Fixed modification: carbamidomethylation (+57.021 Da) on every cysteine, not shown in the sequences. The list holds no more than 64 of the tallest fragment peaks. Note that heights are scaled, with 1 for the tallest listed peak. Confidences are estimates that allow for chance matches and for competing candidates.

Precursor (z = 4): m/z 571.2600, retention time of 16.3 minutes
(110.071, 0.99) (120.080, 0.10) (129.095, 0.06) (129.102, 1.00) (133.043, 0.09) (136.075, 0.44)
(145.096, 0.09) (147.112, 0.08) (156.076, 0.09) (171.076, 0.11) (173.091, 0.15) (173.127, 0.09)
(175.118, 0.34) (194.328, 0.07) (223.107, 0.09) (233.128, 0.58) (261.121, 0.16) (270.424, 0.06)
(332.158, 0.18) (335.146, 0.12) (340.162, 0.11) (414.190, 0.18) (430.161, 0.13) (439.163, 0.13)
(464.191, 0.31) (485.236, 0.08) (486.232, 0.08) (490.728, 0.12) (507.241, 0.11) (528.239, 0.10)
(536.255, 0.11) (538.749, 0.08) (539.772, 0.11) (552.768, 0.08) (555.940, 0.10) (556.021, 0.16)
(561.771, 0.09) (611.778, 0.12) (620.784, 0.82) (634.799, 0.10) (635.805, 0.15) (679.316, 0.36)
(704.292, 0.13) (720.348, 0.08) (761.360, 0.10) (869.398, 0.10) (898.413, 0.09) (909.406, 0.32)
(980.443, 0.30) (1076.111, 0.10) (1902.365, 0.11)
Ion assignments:
  175.12 y1 +R
  335.15 y2 +C
  464.19 y3 +E
  679.32 y5 +SK
  340.16 y5(2+)
  909.41 y7 +TE
  980.44 y8 +A
  490.73 y8(2+)
  620.78 y10(2+) +PY
  414.19 y10(3+)
  528.24 y17(4+)
  173.09 b2 +AT
  611.78 y10-18(2+)
  145.10 a2
  233.13 internal PY-28
  261.12 internal PY
  332.16 internal PYA
  110.07 imm. H
  133.04 imm. C(cam)
  136.08 imm. Y
Peptide: ATHQ[+0.9840]KDCSLPYATESKECR [more likely than not, 80%]; alternatively ATHQKDCSLPYATESKECR isolated at M+1 [less likely, 5%]
The 1 Da shift has two readings: isotope or deamidation.
Taxon: Homo sapiens

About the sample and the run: Organism(s): Homo sapiens. Recorded for this sample: material: urine; clinical group: healthy; extract: protein fraction (ultrafiltration retentate, digested); fraction: fraction 7-9; method: LC-MS/MS, Q Exactive. The data were collected using HCD fragmentation.